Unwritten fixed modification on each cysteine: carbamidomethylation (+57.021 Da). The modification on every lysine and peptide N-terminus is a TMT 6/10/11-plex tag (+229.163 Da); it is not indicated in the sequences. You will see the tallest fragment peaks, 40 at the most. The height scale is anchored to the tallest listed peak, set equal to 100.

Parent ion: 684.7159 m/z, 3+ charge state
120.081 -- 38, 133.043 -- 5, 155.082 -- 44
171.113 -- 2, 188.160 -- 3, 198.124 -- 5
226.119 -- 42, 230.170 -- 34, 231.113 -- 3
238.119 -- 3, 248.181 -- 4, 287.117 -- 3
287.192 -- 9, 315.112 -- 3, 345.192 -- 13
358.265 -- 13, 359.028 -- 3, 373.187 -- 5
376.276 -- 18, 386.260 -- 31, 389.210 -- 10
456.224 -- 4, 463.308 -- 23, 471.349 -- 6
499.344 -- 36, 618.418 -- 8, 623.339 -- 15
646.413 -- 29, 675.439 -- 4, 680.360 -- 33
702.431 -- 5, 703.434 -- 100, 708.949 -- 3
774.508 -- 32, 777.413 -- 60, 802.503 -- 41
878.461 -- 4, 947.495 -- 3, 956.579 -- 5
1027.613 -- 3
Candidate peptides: {"GVLFGVPGAFTPGCSK": "99%"}
Calculated mass: 2051.1280 Da
Error: -1.0 ppm
Bond coverage: 14 of 15
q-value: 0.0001
Protein match: Peroxiredoxin-5, mitochondrial (Prdx5, P99029)
Location: 83-98
Species: Mus musculus
Precursor neutral mass: 2051.126 Da
Marked peaks: 376.276 (y1); 463.308 (y2); 623.339 (y3); 680.360 (y4); 777.413 (y5); 389.210 (y5++); 878.461 (y6); 287.192 (b1); 386.260 (b2); 499.344 (b3); 646.413 (b4); 703.434 (b5); 802.503 (b6); 956.579 (b8); 1027.613 (b9); 358.265 (a2); 471.349 (a3); 618.418 (a4); 675.439 (a5); 774.508 (a6); 155.082 (internal-PG); 226.119 (internal-PGA); 315.112 (internal-PGC); 373.187 (internal-PGAF); 120.081 (Imm-F); 133.043 (Imm-C(cam)); 230.170 (intact tag)

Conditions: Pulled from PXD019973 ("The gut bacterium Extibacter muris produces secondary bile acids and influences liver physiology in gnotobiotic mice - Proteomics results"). Species of origin: Mus musculus. Sample conditions: material: liver. Proteolytic enzyme: trypsin. MS used: Q Exactive HF.